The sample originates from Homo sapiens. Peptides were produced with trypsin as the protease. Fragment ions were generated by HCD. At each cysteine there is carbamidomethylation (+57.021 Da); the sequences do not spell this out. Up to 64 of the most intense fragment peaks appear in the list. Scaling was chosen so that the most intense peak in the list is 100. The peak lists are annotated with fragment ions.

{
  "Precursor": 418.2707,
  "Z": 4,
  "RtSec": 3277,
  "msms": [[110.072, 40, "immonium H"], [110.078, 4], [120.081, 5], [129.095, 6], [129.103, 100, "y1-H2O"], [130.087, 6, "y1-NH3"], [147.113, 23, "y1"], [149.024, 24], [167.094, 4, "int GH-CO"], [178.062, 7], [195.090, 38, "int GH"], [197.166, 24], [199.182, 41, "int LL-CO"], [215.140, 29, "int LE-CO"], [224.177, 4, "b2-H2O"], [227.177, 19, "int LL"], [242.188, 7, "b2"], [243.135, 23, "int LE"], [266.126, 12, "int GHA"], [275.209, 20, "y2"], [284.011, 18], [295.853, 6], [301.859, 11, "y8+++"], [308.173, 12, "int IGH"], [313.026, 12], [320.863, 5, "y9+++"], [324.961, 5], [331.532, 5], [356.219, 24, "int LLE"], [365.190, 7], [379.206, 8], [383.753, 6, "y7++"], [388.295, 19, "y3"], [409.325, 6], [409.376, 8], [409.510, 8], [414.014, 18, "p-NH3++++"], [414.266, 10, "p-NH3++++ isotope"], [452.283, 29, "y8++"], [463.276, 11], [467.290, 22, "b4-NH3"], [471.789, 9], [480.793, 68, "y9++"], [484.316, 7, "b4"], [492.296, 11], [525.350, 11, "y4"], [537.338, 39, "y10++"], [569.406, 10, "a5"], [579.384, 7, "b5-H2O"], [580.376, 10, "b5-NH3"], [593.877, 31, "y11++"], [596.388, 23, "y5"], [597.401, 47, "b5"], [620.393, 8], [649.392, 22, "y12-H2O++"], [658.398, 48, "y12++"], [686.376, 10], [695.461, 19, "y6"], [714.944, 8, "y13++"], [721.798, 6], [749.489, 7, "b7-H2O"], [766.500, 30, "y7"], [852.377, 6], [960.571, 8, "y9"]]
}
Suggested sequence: KLLELIGHAVAHLKK (0.99)
Elemental formula: C78H136N22O18; Mass error: +8.0 ppm; Organism: Homo sapiens; Measured neutral mass: 1669.054 Da